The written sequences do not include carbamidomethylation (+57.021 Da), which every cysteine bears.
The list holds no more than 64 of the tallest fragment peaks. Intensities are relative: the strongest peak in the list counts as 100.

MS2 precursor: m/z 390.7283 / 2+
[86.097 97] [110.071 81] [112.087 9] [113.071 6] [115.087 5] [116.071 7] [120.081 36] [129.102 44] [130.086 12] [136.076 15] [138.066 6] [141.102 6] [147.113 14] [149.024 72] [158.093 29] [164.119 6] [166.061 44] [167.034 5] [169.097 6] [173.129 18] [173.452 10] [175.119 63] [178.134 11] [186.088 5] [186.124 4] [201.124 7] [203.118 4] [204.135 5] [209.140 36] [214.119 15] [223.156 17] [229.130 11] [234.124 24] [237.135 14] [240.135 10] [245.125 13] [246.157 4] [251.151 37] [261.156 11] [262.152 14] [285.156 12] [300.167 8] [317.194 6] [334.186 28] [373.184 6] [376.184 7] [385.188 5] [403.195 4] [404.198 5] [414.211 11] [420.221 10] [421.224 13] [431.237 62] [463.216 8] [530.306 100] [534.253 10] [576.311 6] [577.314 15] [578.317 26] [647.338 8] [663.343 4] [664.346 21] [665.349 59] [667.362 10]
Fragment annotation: 175.119 -> y1; 246.157 -> y2; 317.194 -> y3; 431.237 -> y4; 530.306 -> y5; 667.362 -> y6; 334.186 -> y6++; 251.151 -> b2; 158.093 -> y1-NH3; 229.130 -> y2-NH3; 300.167 -> y3-NH3; 414.211 -> y4-NH3; 223.156 -> a2; 186.088 -> int. NA; 186.124 -> int. VN-CO; 209.140 -> int. HV-CO; 214.119 -> int. VN; 237.135 -> int. HV; 285.156 -> int. VNA; 86.097 -> immonium L/I; 110.071 -> immonium H; 112.087 -> immonium R-NH3
Candidates, best first:
1) IHVNAAR | 99%
Chemical formula: C33H57N13O9
Calculated monoisotopic mass: 779.4402 Da
Intensity explained: 52%
Backbone bonds with an ion: 6 of 6
From protein: Autotransporter beta-domain protein (HMPREF0397_1283, D5RDJ8)
Taxon: Fusobacterium nucleatum
Residues the ladder does not order: none

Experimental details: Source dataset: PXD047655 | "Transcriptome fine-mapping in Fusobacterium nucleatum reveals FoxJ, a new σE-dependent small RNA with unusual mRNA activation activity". This sample is of Fusobacterium nucleatum subsp. nucleatum ATCC 23726 origin. Conditions of this sample: strain: ATCC 23726; material: cells; genome: NZ_CP028109.1. Cleavage enzyme: trypsin. Instrument used: Orbitrap Fusion. Fragmentation used: HCD.